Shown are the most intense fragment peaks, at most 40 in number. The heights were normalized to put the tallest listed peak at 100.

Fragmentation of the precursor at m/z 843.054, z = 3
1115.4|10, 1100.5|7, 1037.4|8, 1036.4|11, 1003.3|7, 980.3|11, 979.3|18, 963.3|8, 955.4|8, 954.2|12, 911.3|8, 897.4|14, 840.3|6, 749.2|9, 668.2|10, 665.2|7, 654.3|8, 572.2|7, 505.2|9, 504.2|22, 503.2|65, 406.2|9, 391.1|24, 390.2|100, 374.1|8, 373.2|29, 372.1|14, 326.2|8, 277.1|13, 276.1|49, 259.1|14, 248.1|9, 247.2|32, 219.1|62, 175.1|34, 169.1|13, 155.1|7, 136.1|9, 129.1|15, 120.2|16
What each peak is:
- y1, 175.1
- y2, 276.1
- y3, 390.2
- y4, 503.2
- y5, 654.3
- y8, 979.3
- y9, 1036.4
- b2, 247.2
- b5, 668.2
- b7, 911.3
- b9, 1115.4
- y2-NH3, 259.1
- y3-H2O, 372.1
- y3-NH3, 373.2
- a2, 219.1
- imm F, 120.2
- imm Y, 136.1
- y3-NH3 isotope, 374.1
- y3 isotope, 391.1
- y4 isotope, 504.2
- y8 isotope, 980.3
- y9 isotope, 1037.4
Plausible peptides:
1) VFEEYKDFGTQFGPVEC[Trioxidation]LNTR: 0.90
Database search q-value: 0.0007 | Organism: Xenopus laevis | Observed mass: 2526.140 Da

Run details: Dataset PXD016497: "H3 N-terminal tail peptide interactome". Origin (species): Xenopus laevis. Peptides were produced with trypsin as the protease. Acquisition: HCD on Orbitrap Fusion. Low-resolution MS/MS; allow 0.5 m/z on fragment masses.